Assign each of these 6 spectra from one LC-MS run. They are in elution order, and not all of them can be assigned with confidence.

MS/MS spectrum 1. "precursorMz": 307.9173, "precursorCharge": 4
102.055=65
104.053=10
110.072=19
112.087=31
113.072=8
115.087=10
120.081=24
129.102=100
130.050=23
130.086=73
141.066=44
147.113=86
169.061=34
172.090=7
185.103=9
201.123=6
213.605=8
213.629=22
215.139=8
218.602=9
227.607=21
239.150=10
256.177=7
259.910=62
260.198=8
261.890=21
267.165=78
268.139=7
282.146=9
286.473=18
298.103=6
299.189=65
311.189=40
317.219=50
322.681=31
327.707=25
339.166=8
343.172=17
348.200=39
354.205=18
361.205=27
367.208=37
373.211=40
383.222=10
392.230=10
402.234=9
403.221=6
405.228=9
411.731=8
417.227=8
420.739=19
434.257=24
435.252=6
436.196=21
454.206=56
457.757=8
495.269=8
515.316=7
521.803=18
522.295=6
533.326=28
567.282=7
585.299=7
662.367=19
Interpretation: EGE(-18.01)RLEVRMK (confidence 55%); E(-18.01)GERLEVRMK (confidence 20%); EGERLE(-18.01)VRMK (confidence 15%)
Too few site-determining ions to place the modification firmly.
Neutral mass: 1227.640 Da
Fragment matches for the first candidate:
102.055=65 = a1
104.053=10 = imm M
110.072=19 = n/a
112.087=31 = imm R-NH3
113.072=8 = n/a
115.087=10 = n/a
120.081=24 = n/a
129.102=100 = y1-H2O
130.050=23 = n/a
130.086=73 = y1-NH3
141.066=44 = n/a
147.113=86 = y1
169.061=34 = b2-H2O
172.090=7 = n/a
185.103=9 = n/a
201.123=6 = n/a
213.605=8 = n/a
213.629=22 = n/a
215.139=8 = n/a
218.602=9 = b4-H2O^2
227.607=21 = b4^2
239.150=10 = n/a
256.177=7 = VR internal
259.910=62 = n/a
260.198=8 = n/a
261.890=21 = n/a
267.165=78 = y4^2
268.139=7 = E(-18.01)R internal
282.146=9 = n/a
286.473=18 = n/a
298.103=6 = b3
299.189=65 = n/a
311.189=40 = y7^3
317.219=50 = n/a
322.681=31 = y5-H2O^2
327.707=25 = n/a
339.166=8 = n/a
343.172=17 = n/a
348.200=39 = y8^3
354.205=18 = n/a
361.205=27 = n/a
367.208=37 = y9^3
373.211=40 = n/a
383.222=10 = n/a
392.230=10 = n/a
402.234=9 = n/a
403.221=6 = n/a
405.228=9 = n/a
411.731=8 = n/a
417.227=8 = y3-NH3
420.739=19 = n/a
434.257=24 = y3
435.252=6 = n/a
436.196=21 = b4-H2O
454.206=56 = b4
457.757=8 = n/a
495.269=8 = n/a
515.316=7 = y4-H2O
521.803=18 = y8^2
522.295=6 = n/a
533.326=28 = y4
567.282=7 = b5
585.299=7 = n/a
662.367=19 = y5

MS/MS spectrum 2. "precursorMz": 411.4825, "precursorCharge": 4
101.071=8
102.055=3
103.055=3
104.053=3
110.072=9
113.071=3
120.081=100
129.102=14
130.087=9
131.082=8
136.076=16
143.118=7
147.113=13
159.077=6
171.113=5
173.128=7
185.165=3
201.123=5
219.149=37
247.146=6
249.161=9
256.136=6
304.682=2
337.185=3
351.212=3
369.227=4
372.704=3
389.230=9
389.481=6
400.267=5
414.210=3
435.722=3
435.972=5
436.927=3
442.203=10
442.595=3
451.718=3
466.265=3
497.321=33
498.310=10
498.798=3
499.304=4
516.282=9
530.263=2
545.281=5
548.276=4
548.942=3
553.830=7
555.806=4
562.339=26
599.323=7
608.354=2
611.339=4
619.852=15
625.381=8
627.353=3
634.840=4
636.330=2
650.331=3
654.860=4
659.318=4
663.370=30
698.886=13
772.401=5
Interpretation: FVASN(+0.98)QRTIQPPRK (confidence 98%)
Calculated mass: 1641.8951 Da
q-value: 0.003
Neutral mass: 1641.901 Da
Fragment matches:
101.071=8 = imm Q
102.055=3 = n/a
103.055=3 = n/a
104.053=3 = n/a
110.072=9 = n/a
113.071=3 = n/a
120.081=100 = imm F
129.102=14 = y1-H2O
130.087=9 = y1-NH3
131.082=8 = AS-CO internal
136.076=16 = n/a
143.118=7 = VA-CO internal
147.113=13 = y1
159.077=6 = AS internal
171.113=5 = VA internal
173.128=7 = n/a
185.165=3 = n/a
201.123=5 = n/a
219.149=37 = a2
247.146=6 = b2
249.161=9 = y4^2
256.136=6 = n/a
304.682=2 = y5-NH3^2
337.185=3 = n/a
351.212=3 = PPR internal
369.227=4 = n/a
372.704=3 = n/a
389.230=9 = n/a
389.481=6 = n/a
400.267=5 = y3
414.210=3 = n/a
435.722=3 = n/a
435.972=5 = n/a
436.927=3 = n/a
442.203=10 = n/a
442.595=3 = n/a
451.718=3 = n/a
466.265=3 = y12^3
497.321=33 = y4
498.310=10 = y8^2
498.798=3 = n/a
499.304=4 = n/a
516.282=9 = n/a
530.263=2 = n/a
545.281=5 = n/a
548.276=4 = n/a
548.942=3 = n/a
553.830=7 = y9-NH3^2
555.806=4 = n/a
562.339=26 = y9^2
599.323=7 = n/a
608.354=2 = y5-NH3
611.339=4 = y10-NH3^2
619.852=15 = y10^2
625.381=8 = y5
627.353=3 = n/a
634.840=4 = n/a
636.330=2 = n/a
650.331=3 = n/a
654.860=4 = y11-NH3^2
659.318=4 = n/a
663.370=30 = y11^2
698.886=13 = y12^2
772.401=5 = n/a

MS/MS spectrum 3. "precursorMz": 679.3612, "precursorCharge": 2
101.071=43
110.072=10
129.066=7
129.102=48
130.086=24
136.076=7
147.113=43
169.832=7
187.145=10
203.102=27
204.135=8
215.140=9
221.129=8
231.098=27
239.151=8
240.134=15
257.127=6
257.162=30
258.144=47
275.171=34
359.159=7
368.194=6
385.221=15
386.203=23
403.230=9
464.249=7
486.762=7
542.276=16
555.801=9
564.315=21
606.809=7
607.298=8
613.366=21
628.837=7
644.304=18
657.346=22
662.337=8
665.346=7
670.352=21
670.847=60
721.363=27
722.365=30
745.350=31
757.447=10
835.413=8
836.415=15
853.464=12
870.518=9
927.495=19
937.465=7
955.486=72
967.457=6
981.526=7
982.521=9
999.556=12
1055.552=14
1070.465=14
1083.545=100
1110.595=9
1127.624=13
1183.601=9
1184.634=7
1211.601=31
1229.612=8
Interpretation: TEQERTPLQQK (confidence 99%)
Calculated mass: 1356.6997 Da
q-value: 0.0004
Neutral mass: 1356.708 Da
Fragment matches:
101.071=43 = imm Q
110.072=10 = n/a
129.066=7 = n/a
129.102=48 = y1-H2O
130.086=24 = y1-NH3
136.076=7 = n/a
147.113=43 = y1
169.832=7 = n/a
187.145=10 = n/a
203.102=27 = a2
204.135=8 = n/a
215.140=9 = n/a
221.129=8 = n/a
231.098=27 = b2
239.151=8 = n/a
240.134=15 = n/a
257.127=6 = QQ internal
257.162=30 = y2-H2O
258.144=47 = y2-NH3
275.171=34 = y2
359.159=7 = b3
368.194=6 = n/a
385.221=15 = y3-H2O
386.203=23 = y3-NH3
403.230=9 = y3
464.249=7 = n/a
486.762=7 = n/a
542.276=16 = b9^2
555.801=9 = y9-NH3^2
564.315=21 = y9^2
606.809=7 = n/a
607.298=8 = n/a
613.366=21 = y5
628.837=7 = y10^2
644.304=18 = b5
657.346=22 = n/a
662.337=8 = n/a
665.346=7 = n/a
670.352=21 = prec-H2O^2
670.847=60 = prec-NH3^2
721.363=27 = n/a
722.365=30 = n/a
745.350=31 = b6
757.447=10 = n/a
835.413=8 = n/a
836.415=15 = n/a
853.464=12 = n/a
870.518=9 = y7
927.495=19 = a8
937.465=7 = n/a
955.486=72 = b8
967.457=6 = n/a
981.526=7 = n/a
982.521=9 = n/a
999.556=12 = y8
1055.552=14 = a9
1070.465=14 = n/a
1083.545=100 = b9
1110.595=9 = y9-NH3
1127.624=13 = y9
1183.601=9 = a10
1184.634=7 = n/a
1211.601=31 = b10
1229.612=8 = n/a

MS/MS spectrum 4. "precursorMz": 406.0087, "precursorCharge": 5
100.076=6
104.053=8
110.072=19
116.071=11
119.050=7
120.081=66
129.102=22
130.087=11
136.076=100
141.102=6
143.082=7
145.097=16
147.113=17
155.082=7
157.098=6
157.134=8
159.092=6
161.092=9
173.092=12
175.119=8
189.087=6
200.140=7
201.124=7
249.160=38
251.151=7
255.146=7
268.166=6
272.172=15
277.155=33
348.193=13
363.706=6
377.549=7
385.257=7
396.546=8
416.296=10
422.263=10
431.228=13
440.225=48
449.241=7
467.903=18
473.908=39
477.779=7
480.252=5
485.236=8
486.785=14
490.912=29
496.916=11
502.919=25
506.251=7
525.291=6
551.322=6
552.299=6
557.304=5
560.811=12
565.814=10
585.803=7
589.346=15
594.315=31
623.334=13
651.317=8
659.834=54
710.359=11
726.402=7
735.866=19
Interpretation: YLATASTMD(-18.01)HARHGFLPR (confidence 85%)
Calculated mass: 2025.0003 Da
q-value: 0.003
Neutral mass: 2025.007 Da
Fragment matches:
100.076=6 = n/a
104.053=8 = imm M
110.072=19 = imm H
116.071=11 = n/a
119.050=7 = n/a
120.081=66 = imm F
129.102=22 = n/a
130.087=11 = n/a
136.076=100 = imm Y
141.102=6 = n/a
143.082=7 = n/a
145.097=16 = AT-CO internal
147.113=17 = n/a
155.082=7 = AT-H2O internal
157.098=6 = n/a
157.134=8 = n/a
159.092=6 = n/a
161.092=9 = ST-CO internal
173.092=12 = AT internal
175.119=8 = y1
189.087=6 = ST internal
200.140=7 = n/a
201.124=7 = n/a
249.160=38 = a2
251.151=7 = n/a
255.146=7 = y2-NH3
268.166=6 = n/a
272.172=15 = y2
277.155=33 = b2
348.193=13 = b3
363.706=6 = y6^2
377.549=7 = n/a
385.257=7 = y3
396.546=8 = y10^3
416.296=10 = n/a
422.263=10 = n/a
431.228=13 = b4-H2O
440.225=48 = y11^3
449.241=7 = b4
467.903=18 = n/a
473.908=39 = y12^3
477.779=7 = n/a
480.252=5 = n/a
485.236=8 = n/a
486.785=14 = n/a
490.912=29 = n/a
496.916=11 = n/a
502.919=25 = y13^3
506.251=7 = n/a
525.291=6 = n/a
551.322=6 = n/a
552.299=6 = n/a
557.304=5 = n/a
560.811=12 = n/a
565.814=10 = n/a
585.803=7 = y10-NH3^2
589.346=15 = y5
594.315=31 = y10^2
623.334=13 = n/a
651.317=8 = y11-NH3^2
659.834=54 = y11^2
710.359=11 = y12^2
726.402=7 = y6
735.866=19 = n/a

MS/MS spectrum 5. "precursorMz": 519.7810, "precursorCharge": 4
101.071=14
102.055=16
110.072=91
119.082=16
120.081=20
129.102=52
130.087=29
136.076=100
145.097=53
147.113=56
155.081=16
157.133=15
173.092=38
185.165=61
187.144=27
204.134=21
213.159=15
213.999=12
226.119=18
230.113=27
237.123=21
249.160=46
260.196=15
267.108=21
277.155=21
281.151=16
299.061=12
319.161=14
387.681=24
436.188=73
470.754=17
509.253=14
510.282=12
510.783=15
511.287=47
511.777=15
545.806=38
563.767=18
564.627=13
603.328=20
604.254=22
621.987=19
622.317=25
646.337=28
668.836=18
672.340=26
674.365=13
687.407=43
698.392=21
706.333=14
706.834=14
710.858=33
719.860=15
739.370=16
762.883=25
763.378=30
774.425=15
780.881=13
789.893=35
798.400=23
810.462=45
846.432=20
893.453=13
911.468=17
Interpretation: VITALTHRPWSLSHTGDGK (confidence 85%)
Calculated mass: 2075.0912 Da
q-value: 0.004
Neutral mass: 2075.095 Da
Fragment matches:
101.071=14 = n/a
102.055=16 = n/a
110.072=91 = imm H
119.082=16 = n/a
120.081=20 = n/a
129.102=52 = y1-H2O
130.087=29 = y1-NH3
136.076=100 = n/a
145.097=53 = n/a
147.113=56 = y1
155.081=16 = n/a
157.133=15 = n/a
173.092=38 = n/a
185.165=61 = a2
187.144=27 = n/a
204.134=21 = y2
213.159=15 = b2
213.999=12 = n/a
226.119=18 = n/a
230.113=27 = y5-H2O^2
237.123=21 = n/a
249.160=46 = n/a
260.196=15 = n/a
267.108=21 = n/a
277.155=21 = n/a
281.151=16 = n/a
299.061=12 = n/a
319.161=14 = y3
387.681=24 = n/a
436.188=73 = n/a
470.754=17 = n/a
509.253=14 = n/a
510.282=12 = n/a
510.783=15 = n/a
511.287=47 = n/a
511.777=15 = n/a
545.806=38 = n/a
563.767=18 = n/a
564.627=13 = y15^3
603.328=20 = n/a
604.254=22 = n/a
621.987=19 = y17^3
622.317=25 = y17^3 13C
646.337=28 = n/a
668.836=18 = n/a
672.340=26 = n/a
674.365=13 = n/a
687.407=43 = n/a
698.392=21 = n/a
706.333=14 = n/a
706.834=14 = n/a
710.858=33 = n/a
719.860=15 = n/a
739.370=16 = y13^2
762.883=25 = n/a
763.378=30 = n/a
774.425=15 = n/a
780.881=13 = y14-H2O^2
789.893=35 = y14^2
798.400=23 = n/a
810.462=45 = n/a
846.432=20 = y15^2
893.453=13 = n/a
911.468=17 = n/a

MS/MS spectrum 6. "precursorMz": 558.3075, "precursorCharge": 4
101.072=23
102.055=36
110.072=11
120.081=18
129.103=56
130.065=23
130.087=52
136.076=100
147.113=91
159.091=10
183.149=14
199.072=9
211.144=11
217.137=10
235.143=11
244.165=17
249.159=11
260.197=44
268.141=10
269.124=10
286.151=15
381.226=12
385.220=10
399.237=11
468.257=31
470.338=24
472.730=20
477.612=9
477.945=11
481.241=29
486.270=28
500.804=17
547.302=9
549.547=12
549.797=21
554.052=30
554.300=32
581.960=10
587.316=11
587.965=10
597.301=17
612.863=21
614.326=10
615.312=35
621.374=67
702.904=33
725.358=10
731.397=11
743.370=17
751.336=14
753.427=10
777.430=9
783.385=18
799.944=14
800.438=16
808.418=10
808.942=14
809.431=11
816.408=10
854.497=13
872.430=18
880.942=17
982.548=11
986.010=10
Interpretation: no reliable match
Neutral mass: 2229.201 Da

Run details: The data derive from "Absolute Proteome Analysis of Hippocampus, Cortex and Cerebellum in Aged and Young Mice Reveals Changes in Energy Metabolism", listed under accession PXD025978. Derived from Mus musculus. Experimental condition: strain: C57BL/10J; extract: SDS lysate, MED FASP LysC and trypsin digest. The proteins were cleaved with trypsin. Fragmentation by HCD; spectra measured on Q Exactive HF.